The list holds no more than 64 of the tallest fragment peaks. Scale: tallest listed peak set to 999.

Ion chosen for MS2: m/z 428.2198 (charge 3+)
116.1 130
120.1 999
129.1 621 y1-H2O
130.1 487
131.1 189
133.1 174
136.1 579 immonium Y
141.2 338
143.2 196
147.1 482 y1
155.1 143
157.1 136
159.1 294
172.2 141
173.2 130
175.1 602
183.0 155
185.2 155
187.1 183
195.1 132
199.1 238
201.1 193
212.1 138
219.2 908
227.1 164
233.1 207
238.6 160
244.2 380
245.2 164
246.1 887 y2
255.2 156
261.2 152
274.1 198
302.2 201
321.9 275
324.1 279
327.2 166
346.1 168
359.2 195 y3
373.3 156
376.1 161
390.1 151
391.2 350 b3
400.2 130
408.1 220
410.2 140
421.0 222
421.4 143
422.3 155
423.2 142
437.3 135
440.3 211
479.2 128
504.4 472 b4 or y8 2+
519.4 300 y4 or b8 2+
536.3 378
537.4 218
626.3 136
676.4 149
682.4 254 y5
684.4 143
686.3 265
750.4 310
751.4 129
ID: KM[Oxidation]DIPYC[Carbamidomethyl]IVK
P(correct): 99%
Lower-ranked matches: -
Modifications: oxidation on M2 and carbamidomethylation on C7
Calculated mass: 1281.6461 Da
Precursor mass error: -6.7 ppm
Intensity explained: 25%
Bond coverage: 5 of 9
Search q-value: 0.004
Organism: Prymnesium parvum
Neutral mass: 1281.638 Da

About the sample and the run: Taxon: Prymnesium parvum. Sample details: strain: 12B1; material: lyophilized cell pellet; extract: tryptic peptides (urea/SDS lysate). The peptides come from proteins digested with trypsin. For these measurements the instrument was Orbitrap Fusion and fragmentation was done by HCD. Low-resolution MS/MS; allow 0.5 m/z on fragment masses.